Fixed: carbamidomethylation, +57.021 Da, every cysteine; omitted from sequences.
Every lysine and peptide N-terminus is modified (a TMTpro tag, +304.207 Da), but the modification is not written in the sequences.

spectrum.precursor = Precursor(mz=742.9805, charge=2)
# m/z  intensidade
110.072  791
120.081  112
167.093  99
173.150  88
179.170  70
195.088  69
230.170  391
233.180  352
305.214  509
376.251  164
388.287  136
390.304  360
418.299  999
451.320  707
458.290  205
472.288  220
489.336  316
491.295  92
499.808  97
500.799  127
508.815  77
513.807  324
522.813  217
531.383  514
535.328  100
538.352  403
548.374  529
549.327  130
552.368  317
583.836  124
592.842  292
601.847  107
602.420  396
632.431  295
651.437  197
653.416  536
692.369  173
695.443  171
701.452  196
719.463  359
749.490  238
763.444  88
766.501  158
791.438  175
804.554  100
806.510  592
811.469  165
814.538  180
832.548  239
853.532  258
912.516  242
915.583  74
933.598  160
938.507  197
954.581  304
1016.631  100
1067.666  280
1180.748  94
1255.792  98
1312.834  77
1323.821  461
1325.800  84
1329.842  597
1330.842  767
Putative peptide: LLTSITTK
Certainty: 0.99
Calculated mass: 1483.9471 Da
Mass error: -0.4 ppm
Bond coverage: 7 of 7
Neutral mass: 1483.946 Da
Identified fragments: intact tag 305.214, a1 390.304, b1 418.299, y1 451.320, b2 531.383, y2 552.368, b3 632.431, y3 653.416, b4-H2O 701.452, b4 719.463, y4 766.501, a5 804.554, b5-H2O 814.538, b5 832.548, y5 853.532, b6-H2O 915.583, b6 933.598, y6 954.581, b7-H2O 1016.631, y7 1067.666

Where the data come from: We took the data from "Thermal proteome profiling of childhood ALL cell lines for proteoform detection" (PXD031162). Organism: Homo sapiens. Sample conditions: material: cells; health: childhood B cell precursor acute lymphoblastic leukemia; extract: soluble protein after heat treatment; fraction: 56. The proteins were cleaved with trypsin. Note that the data were acquired on Q Exactive HF with HCD fragmentation.